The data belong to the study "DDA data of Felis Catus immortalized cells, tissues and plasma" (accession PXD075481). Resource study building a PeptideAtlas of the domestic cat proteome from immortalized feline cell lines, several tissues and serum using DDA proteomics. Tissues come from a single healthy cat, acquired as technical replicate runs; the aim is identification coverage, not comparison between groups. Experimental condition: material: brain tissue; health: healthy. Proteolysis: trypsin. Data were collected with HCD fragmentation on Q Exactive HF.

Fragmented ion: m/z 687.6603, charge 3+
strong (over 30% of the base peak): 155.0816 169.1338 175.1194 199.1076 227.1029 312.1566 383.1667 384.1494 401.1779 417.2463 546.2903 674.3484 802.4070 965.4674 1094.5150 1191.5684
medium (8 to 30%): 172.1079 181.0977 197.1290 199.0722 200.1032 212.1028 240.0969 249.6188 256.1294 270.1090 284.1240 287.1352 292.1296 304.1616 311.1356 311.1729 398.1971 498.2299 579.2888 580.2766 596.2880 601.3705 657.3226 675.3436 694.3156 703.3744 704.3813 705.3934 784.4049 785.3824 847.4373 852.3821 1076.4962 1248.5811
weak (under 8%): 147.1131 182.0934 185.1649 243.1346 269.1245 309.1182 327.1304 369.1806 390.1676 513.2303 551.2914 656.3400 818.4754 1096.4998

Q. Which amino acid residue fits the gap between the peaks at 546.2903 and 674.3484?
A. The spacing comes out at 128.0581. That corresponds to glutamine (Q), residue mass 128.0586.

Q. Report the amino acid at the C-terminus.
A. Residue: arginine (R).

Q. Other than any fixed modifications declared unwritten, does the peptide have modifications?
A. No reportable modification.

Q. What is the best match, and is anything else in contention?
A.
- QASGGPVDTGPEYQQELER (0.99)

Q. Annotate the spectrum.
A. y1 +R at 175.1194; y2 +E at 304.1616; y3 +L at 417.2463; y4 +E at 546.2903; y5 +Q at 674.3484; y6 +Q at 802.4070; y7 +Y at 965.4674; y8 +E at 1094.5150; y9 +P at 1191.5684; y9++ at 596.2880; y10 +G at 1248.5811; b2 +QA at 200.1032; b3 +S at 287.1352; b5 +GG at 401.1779; b6 +P at 498.2299; b12 at 1096.4998; y5-H2O at 656.3400; y5-NH3 at 657.3226; y6-H2O at 784.4049; y6-NH3 at 785.3824; y8-H2O at 1076.4962; b2-H2O at 182.0934; b3-H2O at 269.1245; b3-NH3 at 270.1090; b4-NH3 at 327.1304; b5-H2O at 383.1667; b5-NH3 at 384.1494; b7-H2O at 579.2888; b7-NH3 at 580.2766; b8-H2O at 694.3156; b10-H2O at 852.3821; a2 at 172.1079; internal GP at 155.0816; internal PV-CO at 169.1338; internal PV at 197.1290; internal PE-CO at 199.1076; internal GGP at 212.1028; internal PE at 227.1029; internal EL at 243.1346; internal TGP at 256.1294; internal GPE at 284.1240; internal YQ at 292.1296; internal GGPV at 311.1729; internal PVD at 312.1566; internal GPVD at 369.1806; internal PEY at 390.1676

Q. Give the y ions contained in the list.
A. y1, y2, y3, y4, y5, y6, y7, y8, y9 and y10.

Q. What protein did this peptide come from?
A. ATP synthase peripheral stalk subunit F6, mitochondrial (ATP5PF, A0ABI7YEX0), residues 68 to 86.

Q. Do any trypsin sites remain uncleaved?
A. None were missed.